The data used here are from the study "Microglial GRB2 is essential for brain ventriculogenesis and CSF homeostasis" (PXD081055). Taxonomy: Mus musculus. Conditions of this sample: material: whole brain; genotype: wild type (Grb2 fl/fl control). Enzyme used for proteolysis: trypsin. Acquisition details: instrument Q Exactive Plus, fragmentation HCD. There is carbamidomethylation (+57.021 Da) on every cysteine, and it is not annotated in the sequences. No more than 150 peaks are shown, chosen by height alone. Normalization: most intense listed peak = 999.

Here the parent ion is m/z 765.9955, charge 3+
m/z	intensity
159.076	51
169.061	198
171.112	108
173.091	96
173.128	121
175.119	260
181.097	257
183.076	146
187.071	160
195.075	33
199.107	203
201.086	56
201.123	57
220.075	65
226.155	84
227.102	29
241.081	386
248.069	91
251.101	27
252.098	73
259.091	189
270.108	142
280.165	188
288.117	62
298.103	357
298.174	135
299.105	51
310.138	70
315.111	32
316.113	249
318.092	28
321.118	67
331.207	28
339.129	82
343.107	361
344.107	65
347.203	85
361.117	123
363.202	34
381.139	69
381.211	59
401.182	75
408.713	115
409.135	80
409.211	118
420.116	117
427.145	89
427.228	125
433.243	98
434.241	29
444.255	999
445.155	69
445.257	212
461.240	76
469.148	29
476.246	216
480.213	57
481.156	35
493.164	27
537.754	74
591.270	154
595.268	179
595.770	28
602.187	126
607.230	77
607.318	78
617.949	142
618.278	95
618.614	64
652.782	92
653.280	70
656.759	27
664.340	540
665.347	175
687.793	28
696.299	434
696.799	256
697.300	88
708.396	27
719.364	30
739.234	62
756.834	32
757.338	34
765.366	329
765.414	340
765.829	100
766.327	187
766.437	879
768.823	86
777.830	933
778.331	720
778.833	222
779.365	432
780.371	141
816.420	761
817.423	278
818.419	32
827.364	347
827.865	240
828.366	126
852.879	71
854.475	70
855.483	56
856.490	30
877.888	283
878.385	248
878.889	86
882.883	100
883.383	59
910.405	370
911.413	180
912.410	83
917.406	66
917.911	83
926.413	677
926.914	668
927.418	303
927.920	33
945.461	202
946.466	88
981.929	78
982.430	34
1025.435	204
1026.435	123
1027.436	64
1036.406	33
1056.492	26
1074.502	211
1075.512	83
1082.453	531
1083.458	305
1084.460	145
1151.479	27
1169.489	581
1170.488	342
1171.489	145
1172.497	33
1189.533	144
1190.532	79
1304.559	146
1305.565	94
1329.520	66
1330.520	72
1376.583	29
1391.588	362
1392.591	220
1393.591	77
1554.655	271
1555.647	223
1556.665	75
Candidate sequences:
  EGEEPTVYSDDEEPKDETAR (confidence 0.99)
Mods: none; Formula: C94H142N24O43; Backbone bonds with an ion: 17 of 19; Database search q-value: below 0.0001; From protein: Membrane-associated progesterone receptor component 1 (Pgrmc1, O55022); Taxon: Mus musculus; Residues the ladder does not order: E1-G2, T18-A19
Peak labels:
a2	159.08
b2-H2O	169.06
internal PT-CO	171.11
internal TA	173.09
internal TV-CO	173.13
y1	175.12
internal PT-H2O	181.10
b2	187.07
internal PT	199.11
internal TV	201.12
internal PK	226.16
internal EP	227.10
internal EE-H2O	241.08
internal YS	251.10
internal EE	259.09
internal PTV-H2O	280.17
a3	288.12
b3-H2O	298.10
internal PTV	298.17
b3-H2O iso1	299.11
b3	316.11
internal SDD	318.09
y3	347.20
y7^2	408.71
y7^2 iso1	409.21
b4-H2O	427.15
b4	445.16
internal PTVY	461.24
y4	476.25
internal YSDD	481.16
y9^2	537.75
y5	591.27
y10^2	595.27
y10^2 iso1	595.77
y11^2	652.78
y11^2 iso1	653.28
y12^2	696.30
y12^2 iso1	696.80
y12^2 iso2	697.30
y6	719.36
y13-H2O^2	768.82
y13^2	777.83
y13^2 iso1	778.33
y13^2 iso2	778.83
y7	816.42
y7 iso1	817.42
y7 iso2	818.42
y14^2	827.36
y14^2 iso1	827.87
y14^2 iso2	828.37
y15^2	877.89
y15^2 iso1	878.39
y15^2 iso2	878.89
y16-H2O^2	917.41
y16-H2O^2 iso1	917.91
y16^2	926.41
y16^2 iso1	926.91
y16^2 iso2	927.42
y16^2 iso3	927.92
y8	945.46
y8 iso1	946.47
y17-H2O^2	981.93
y17-H2O^2 iso1	982.43
y9-H2O	1056.49
y9	1074.50
y9 iso1	1075.51
y10	1189.53
y10 iso1	1190.53
y11	1304.56
y11 iso1	1305.57
y12	1391.59
y12 iso1	1392.59
y12 iso2	1393.59
y13	1554.66
y13 iso1	1555.65